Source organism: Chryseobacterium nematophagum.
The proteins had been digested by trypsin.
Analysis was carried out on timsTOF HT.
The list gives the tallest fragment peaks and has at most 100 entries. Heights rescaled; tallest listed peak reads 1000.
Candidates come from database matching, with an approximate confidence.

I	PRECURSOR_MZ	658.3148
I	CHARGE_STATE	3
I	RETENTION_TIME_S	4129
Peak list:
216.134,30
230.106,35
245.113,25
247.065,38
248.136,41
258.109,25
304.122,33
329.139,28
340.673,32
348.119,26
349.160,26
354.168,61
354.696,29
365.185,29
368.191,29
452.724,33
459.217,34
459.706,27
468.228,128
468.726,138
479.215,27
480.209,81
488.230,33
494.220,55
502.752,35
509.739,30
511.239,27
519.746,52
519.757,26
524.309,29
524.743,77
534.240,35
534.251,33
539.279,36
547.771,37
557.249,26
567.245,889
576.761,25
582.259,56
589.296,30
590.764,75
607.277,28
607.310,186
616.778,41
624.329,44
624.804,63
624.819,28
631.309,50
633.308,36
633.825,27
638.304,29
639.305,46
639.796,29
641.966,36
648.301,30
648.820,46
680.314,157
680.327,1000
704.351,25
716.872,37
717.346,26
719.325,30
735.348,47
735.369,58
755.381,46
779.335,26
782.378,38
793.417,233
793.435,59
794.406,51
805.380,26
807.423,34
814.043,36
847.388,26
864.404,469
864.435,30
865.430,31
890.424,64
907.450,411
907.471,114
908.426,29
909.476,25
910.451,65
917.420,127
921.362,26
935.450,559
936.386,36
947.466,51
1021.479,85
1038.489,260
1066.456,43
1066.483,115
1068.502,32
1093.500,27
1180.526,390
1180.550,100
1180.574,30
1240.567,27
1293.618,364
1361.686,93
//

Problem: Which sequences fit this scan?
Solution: KDSYLQEAMNIISDMSK
How sure: secure, 99%
Competing matches: none

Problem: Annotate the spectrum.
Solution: 216.134 (a2); 258.109 (internal-QE); 340.673 (y6++); 365.185 (y3); 368.191 (b6++); 459.217 (b8-H2O++); 459.706 (b8-NH3++); 468.228 (b8++); 468.726 (b8++ M+1); 479.215 (internal-DSYL); 480.209 (y4); 494.220 (b4); 511.239 (y9-NH3++); 519.746 (y9++); 524.743 (b9-H2O++); 567.245 (y5); 582.259 (b10-NH3++); 589.296 (b5-H2O); 590.764 (b10++); 607.310 (b5); 638.304 (b11-H2O++); 680.327 (y6); 717.346 (b6-H2O); 735.369 (b6); 793.417 (y7); 847.388 (b7-NH3); 864.404 (b7); 890.424 (y8-NH3); 907.450 (y8); 917.420 (b8-H2O); 935.450 (b8); 1021.479 (y9-NH3); 1038.489 (y9); 1066.483 (b9); 1180.526 (b10); 1293.618 (b11)